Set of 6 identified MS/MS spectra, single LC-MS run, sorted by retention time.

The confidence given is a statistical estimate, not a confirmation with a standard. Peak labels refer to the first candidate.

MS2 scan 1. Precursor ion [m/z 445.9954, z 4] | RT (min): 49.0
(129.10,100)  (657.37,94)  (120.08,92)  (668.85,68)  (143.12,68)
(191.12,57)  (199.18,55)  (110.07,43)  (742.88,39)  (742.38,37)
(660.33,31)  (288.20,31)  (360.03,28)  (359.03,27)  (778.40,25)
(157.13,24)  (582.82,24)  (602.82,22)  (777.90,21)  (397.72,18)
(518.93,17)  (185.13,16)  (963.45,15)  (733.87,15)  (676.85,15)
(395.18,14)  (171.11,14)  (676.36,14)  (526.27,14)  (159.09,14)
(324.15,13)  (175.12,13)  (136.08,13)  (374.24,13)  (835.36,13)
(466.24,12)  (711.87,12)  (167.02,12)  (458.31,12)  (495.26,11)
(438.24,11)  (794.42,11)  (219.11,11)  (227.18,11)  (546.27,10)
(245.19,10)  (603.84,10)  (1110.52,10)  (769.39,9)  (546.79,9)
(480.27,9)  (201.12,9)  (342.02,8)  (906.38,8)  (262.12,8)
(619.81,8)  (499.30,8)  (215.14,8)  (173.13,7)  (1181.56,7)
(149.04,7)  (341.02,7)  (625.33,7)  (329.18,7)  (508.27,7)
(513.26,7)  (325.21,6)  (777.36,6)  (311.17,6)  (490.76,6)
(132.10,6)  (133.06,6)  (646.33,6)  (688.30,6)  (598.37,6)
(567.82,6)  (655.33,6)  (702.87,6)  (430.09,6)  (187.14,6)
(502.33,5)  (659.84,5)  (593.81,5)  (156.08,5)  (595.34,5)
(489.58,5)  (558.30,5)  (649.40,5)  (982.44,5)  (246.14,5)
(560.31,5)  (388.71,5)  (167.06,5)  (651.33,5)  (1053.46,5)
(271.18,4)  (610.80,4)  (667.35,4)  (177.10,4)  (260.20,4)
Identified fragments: {"133.06": "y1+", "246.14": "y2+", "374.24": "y3+", "502.33": "y4+", "649.40": "y5+", "325.21": "y5++", "567.82": "y9++", "625.33": "y10++", "668.85": "y11++", "742.38": "y12++", "495.26": "y12+++", "777.90": "y13++", "518.93": "y13+++", "227.18": "b2+", "659.84": "y11-H2O++", "660.33": "y11-NH3++", "733.87": "y12-NH3++", "769.39": "y13-NH3++", "199.18": "a2+", "120.08": "immonium F", "742.88": "y12++ 13C", "778.40": "y13++ 13C"}
Matches:
- IIAFSDRAEEFKKLN	almost certain
Calculated mass: 1779.9519 Da; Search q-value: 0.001; Species: Homo sapiens

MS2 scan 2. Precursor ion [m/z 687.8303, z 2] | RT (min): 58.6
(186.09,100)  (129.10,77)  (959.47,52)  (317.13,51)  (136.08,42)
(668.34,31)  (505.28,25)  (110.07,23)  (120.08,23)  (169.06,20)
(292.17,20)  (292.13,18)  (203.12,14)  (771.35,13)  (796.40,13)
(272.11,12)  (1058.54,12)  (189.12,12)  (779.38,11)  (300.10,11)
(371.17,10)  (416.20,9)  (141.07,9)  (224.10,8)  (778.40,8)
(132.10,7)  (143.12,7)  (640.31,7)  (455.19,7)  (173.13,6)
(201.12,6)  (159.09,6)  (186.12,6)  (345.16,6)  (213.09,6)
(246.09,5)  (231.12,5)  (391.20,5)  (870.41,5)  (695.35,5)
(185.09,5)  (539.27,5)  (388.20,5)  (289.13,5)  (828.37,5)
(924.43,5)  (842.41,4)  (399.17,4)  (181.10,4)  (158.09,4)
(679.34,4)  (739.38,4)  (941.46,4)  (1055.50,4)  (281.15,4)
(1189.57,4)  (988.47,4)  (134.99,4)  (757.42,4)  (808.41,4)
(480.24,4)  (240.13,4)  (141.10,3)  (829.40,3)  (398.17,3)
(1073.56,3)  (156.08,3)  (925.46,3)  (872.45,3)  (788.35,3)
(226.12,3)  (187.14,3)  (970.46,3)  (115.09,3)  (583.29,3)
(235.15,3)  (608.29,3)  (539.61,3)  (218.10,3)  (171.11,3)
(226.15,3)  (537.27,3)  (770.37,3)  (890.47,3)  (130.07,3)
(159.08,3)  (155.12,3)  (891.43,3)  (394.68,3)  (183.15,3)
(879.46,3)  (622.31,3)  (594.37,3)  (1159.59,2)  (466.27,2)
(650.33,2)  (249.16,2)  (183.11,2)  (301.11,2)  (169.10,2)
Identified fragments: {"132.10": "y1+", "189.12": "y2+", "505.28": "y5+", "668.34": "y6+", "796.40": "y7+", "959.47": "y8+", "480.24": "y8++", "1058.54": "y9+", "1189.57": "y10+", "186.09": "b2+", "317.13": "b3+", "416.20": "b4+", "1055.50": "b9+", "171.11": "y2-H2O+", "779.38": "y7-NH3+", "169.06": "b2-NH3+", "300.10": "b3-NH3+", "399.17": "b4-NH3+", "158.09": "a2+", "289.13": "a3+", "388.20": "a4+", "186.12": "int KG", "203.12": "int MV-CO", "218.10": "int NM-CO", "231.12": "int MV", "246.09": "int NM", "292.13": "int YQ", "292.17": "int YK", "345.16": "int NMV", "391.20": "int VYQ", "455.19": "int YQY", "583.29": "int YQYK", "136.08": "immonium Y"}
Matches:
- ANMVYQYKGMGL	almost certain
Calculated mass: 1373.6472 Da; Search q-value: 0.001; Species: Homo sapiens

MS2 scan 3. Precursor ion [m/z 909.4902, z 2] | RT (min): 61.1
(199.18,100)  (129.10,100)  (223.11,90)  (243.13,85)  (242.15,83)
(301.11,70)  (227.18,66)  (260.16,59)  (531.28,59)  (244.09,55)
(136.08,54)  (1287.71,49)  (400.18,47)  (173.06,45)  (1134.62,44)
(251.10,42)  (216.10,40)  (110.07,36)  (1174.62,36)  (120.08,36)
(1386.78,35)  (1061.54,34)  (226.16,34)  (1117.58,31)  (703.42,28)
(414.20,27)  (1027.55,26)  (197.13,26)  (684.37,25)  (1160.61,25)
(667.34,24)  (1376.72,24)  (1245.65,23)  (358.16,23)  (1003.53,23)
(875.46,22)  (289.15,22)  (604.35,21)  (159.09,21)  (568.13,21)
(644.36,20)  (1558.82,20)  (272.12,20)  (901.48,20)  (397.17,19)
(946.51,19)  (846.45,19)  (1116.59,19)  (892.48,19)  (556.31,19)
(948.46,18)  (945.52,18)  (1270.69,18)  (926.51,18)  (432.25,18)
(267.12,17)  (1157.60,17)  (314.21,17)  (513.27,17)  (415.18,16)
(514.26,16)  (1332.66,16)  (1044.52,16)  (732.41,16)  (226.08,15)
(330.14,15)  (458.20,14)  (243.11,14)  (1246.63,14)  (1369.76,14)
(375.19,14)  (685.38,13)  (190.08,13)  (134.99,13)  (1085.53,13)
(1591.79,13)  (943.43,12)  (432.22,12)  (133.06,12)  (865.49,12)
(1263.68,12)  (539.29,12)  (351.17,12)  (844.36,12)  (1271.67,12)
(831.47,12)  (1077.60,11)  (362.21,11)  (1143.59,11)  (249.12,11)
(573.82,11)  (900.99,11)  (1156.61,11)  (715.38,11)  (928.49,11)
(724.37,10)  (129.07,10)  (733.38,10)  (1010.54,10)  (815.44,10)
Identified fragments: {"260.16": "y2+", "375.19": "y3+", "531.28": "y5+", "644.36": "y6+", "892.48": "y8+", "1077.60": "y10+", "1134.62": "y11+", "1376.72": "y13+", "227.18": "b2+", "314.21": "b3+", "556.31": "b5+", "684.37": "b6+", "926.51": "b9+", "1027.55": "b10+", "1174.62": "b11+", "1287.71": "b12+", "1386.78": "b13+", "1558.82": "b15+", "242.15": "y2-H2O+", "243.13": "y2-NH3+", "358.16": "y3-NH3+", "414.20": "y4-H2O+", "415.18": "y4-NH3+", "513.27": "y5-H2O+", "875.46": "y8-NH3+", "1117.58": "y11-NH3+", "1245.65": "y12-NH3+", "539.29": "b5-NH3+", "667.34": "b6-NH3+", "724.37": "b7-NH3+", "1010.54": "b10-NH3+", "1156.61": "b11-H2O+", "1157.60": "b11-NH3+", "1270.69": "b12-NH3+", "1369.76": "b13-NH3+", "685.38": "b13-NH3++", "199.18": "a2+", "173.06": "int GD", "216.10": "int SQ", "243.11": "int QN", "244.09": "int DQ", "249.12": "int TF", "272.12": "int VGD", "301.11": "int GDQ", "330.14": "int SQN", "362.21": "int TFI", "400.18": "int VGDQ", "458.20": "int SQNQ", "120.08": "immonium F"}
Matches:
- LLSQNQGGKTFIVGDQI	almost certain
Calculated mass: 1816.9683 Da; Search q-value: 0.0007; Species: Homo sapiens

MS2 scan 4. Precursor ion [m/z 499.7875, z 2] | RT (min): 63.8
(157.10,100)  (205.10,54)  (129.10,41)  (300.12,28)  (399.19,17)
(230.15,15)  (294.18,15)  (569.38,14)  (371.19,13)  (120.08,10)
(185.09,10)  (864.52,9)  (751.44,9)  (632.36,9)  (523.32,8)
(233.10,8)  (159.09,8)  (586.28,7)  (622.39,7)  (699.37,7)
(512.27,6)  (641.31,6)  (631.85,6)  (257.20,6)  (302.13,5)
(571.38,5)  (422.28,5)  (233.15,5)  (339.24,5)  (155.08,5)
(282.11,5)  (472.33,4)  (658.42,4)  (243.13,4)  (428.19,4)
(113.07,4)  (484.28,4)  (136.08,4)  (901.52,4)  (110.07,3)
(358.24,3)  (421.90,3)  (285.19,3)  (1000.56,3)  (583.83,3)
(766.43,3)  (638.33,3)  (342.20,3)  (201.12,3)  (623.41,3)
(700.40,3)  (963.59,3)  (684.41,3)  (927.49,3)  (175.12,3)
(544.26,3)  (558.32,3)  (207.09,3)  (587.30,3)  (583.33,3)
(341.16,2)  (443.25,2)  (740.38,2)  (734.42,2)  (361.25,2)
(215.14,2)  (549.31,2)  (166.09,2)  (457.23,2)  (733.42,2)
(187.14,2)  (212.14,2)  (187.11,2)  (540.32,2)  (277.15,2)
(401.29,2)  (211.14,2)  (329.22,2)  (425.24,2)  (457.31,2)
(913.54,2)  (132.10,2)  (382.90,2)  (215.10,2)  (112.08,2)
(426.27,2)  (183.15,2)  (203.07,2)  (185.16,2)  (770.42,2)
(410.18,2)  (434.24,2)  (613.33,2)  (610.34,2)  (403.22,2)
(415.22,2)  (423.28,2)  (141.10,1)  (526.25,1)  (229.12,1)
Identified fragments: {"132.10": "y1+", "233.15": "y2+", "361.25": "y3+", "571.38": "y5+", "658.42": "y6+", "901.52": "y8+", "155.08": "b2+", "341.16": "b3+", "428.19": "b4+", "638.33": "b6+", "766.43": "b7+", "434.24": "b8++", "215.14": "y2-H2O+", "410.18": "b4-H2O+", "610.34": "a6+", "159.09": "immonium W"}
Matches:
- PGWSPLKTL	highly likely
Calculated mass: 997.5597 Da; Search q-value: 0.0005; Species: Homo sapiens
Probably co-isolated: TMPSDVLEVTKKF (3+, m/z 498.93): y1+ 166.09, b2+ 233.10, y2+ 294.18, y4+ 523.32, y5+ 622.39, y6+ 751.44, y7+ 864.52, y8+ 963.59

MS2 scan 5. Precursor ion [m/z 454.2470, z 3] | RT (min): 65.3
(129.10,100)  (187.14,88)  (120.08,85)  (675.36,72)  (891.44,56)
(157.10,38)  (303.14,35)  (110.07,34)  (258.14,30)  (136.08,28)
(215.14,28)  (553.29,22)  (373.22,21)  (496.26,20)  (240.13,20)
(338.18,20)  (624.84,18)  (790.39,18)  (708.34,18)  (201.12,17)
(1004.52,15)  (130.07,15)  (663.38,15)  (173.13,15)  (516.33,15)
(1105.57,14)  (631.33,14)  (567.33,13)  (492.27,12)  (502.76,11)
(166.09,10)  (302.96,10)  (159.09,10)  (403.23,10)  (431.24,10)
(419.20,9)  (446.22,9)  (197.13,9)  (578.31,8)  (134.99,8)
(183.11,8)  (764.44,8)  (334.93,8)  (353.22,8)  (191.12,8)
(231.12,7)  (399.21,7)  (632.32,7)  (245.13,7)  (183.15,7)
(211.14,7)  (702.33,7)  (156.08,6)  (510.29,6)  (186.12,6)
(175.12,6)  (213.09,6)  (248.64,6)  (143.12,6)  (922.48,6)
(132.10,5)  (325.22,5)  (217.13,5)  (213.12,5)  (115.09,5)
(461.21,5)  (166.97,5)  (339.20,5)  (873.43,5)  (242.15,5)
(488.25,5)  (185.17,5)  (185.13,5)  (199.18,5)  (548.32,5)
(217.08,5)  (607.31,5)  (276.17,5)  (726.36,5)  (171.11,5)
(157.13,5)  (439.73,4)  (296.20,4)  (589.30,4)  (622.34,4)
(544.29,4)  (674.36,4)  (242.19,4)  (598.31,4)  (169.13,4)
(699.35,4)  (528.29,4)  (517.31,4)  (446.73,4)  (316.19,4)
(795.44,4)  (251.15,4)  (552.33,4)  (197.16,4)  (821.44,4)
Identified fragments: {"166.09": "y1+", "303.14": "y2+", "431.24": "y3+", "578.31": "y4+", "675.36": "y5+", "338.18": "y5++", "790.39": "y6+", "891.44": "y7+", "446.22": "y7++", "1004.52": "y8+", "502.76": "y8++", "1105.57": "y9+", "553.29": "y9++", "631.33": "y11++", "157.10": "b2+", "873.43": "y7-H2O+", "544.29": "y9-H2O++", "339.20": "b4-H2O+", "129.10": "a2+", "173.13": "int VT-CO", "183.11": "int VT-H2O", "187.14": "int TI-CO", "197.13": "int TI-H2O", "201.12": "int VT", "213.09": "int DP", "215.14": "int TI", "217.08": "int TD", "217.13": "int PF-CO", "240.13": "int GVT-H2O", "245.13": "int PF", "258.14": "int GVT", "276.17": "int FK", "316.19": "int TIT", "373.22": "int PFK", "488.25": "int DPFK", "110.07": "immonium H", "120.08": "immonium F"}
Matches:
- VGVTITDPFKHF	almost certain
Calculated mass: 1359.7187 Da; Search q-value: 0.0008; Species: Homo sapiens

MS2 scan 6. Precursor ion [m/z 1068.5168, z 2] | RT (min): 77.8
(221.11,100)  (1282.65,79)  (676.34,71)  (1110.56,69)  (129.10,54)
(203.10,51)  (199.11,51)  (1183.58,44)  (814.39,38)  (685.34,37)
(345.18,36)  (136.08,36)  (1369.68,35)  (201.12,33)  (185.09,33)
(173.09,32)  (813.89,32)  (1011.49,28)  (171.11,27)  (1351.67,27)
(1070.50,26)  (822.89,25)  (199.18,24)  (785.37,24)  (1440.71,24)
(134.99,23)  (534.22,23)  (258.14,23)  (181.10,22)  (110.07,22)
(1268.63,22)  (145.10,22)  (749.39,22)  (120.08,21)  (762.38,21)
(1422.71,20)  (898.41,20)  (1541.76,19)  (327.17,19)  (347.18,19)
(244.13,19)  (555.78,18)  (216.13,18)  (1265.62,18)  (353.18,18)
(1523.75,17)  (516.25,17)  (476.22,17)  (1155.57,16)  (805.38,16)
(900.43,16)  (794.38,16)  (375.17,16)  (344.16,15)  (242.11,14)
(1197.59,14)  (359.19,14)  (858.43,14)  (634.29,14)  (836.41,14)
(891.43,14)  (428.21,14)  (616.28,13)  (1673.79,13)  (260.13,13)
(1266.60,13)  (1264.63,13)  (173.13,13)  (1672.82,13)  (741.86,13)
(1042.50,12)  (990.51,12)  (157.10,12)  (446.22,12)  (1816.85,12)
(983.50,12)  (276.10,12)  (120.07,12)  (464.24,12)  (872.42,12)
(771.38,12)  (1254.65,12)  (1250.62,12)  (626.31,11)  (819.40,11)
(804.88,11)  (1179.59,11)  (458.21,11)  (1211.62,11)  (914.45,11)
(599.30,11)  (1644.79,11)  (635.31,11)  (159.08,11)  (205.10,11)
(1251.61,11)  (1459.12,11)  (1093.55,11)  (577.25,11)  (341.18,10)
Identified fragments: {"120.07": "y1+", "221.11": "y2+", "464.24": "y5+", "173.09": "b2+", "819.40": "b8+", "1070.50": "b10+", "1183.58": "b11+", "1282.65": "b12+", "1369.68": "b13+", "685.34": "b13++", "1440.71": "b14+", "1541.76": "b15+", "771.38": "b15++", "1672.82": "b16+", "1816.85": "b18+", "203.10": "y2-H2O+", "359.19": "y4-H2O+", "446.22": "y5-H2O+", "353.18": "b4-H2O+", "516.25": "b5-H2O+", "1264.63": "b12-H2O+", "1265.62": "b12-NH3+", "1351.67": "b13-H2O+", "676.34": "b13-H2O++", "1422.71": "b14-H2O+", "1523.75": "b15-H2O+", "762.38": "b15-H2O++", "900.43": "b18-NH3++", "145.10": "a2+", "1042.50": "a10+", "1254.65": "a12+", "129.10": "int GV-CO", "157.10": "int GV", "159.08": "int SA", "171.11": "int TP-CO", "173.13": "int VT-CO", "181.10": "int TP-H2O", "199.11": "int TP", "201.12": "int VT", "242.11": "int SAT-H2O", "244.13": "int SGV", "258.14": "int VSA", "260.13": "int SAT", "276.10": "int MSG", "345.18": "int SGVT", "375.17": "int MSGV", "534.22": "int PTYGD", "110.07": "immonium H", "136.08": "immonium Y"}
Matches:
- ATPTYGDLNHLVSATMSGVTT	almost certain
Calculated mass: 2135.0205 Da; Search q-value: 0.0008; Species: Homo sapiens

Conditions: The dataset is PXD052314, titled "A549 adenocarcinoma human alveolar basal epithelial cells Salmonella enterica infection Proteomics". Species listed for the study: Escherichia coli and Homo sapiens. Experimental condition: strain: A549; material: cells. Data were acquired on peptides that had not been treated with a protease. For these measurements the instrument was Orbitrap Exploris 480 and fragmentation was done by HCD.